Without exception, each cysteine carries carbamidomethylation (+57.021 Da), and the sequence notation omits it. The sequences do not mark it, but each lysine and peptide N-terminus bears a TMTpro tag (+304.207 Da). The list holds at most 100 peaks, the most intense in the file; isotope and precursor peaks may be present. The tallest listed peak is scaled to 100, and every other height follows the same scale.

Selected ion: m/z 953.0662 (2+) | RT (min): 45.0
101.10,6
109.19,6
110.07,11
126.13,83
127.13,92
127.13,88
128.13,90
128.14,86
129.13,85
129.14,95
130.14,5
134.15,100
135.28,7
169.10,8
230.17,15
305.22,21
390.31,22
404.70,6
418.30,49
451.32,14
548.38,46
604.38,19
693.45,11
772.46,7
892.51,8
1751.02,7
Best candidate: IWPALQSQEPK, 0.99
Modified residues: only the fixed ones
Molecular formula: C76[13C]14H143N17[15N]4O23
Theoretical neutral mass: 1904.1017 Da
Precursor error: +8.5 ppm
Matched intensity: 92%
Bonds covered: 5 of 10
Protein's organism: Mus musculus
Order not fixed by the main ion series: P3-Q6, S7-E9
Fragment assignments:
* 451.32 = y1+
* 548.38 = y2+
* 892.51 = y5+
* 418.30 = b1+
* 604.38 = b2+
* 390.31 = a1+
* 169.10 = int PA
* 305.22 = intact tag
* 126.13 = reporter ion
* 127.13 = reporter ion
* 127.13 = reporter ion
* 128.13 = reporter ion
* 128.14 = reporter ion
* 129.13 = reporter ion
* 129.14 = reporter ion
* 130.14 = reporter ion
* 134.15 = reporter ion

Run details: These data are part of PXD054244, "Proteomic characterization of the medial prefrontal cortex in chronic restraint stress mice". Sample organism: Mus musculus. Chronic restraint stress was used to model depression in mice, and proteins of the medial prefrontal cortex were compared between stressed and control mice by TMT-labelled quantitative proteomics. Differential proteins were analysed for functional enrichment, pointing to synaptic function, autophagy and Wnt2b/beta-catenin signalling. Sample conditions: material: medial prefrontal cortex. The protein sample was treated with trypsin for digestion. Data were collected on Orbitrap Fusion Lumos.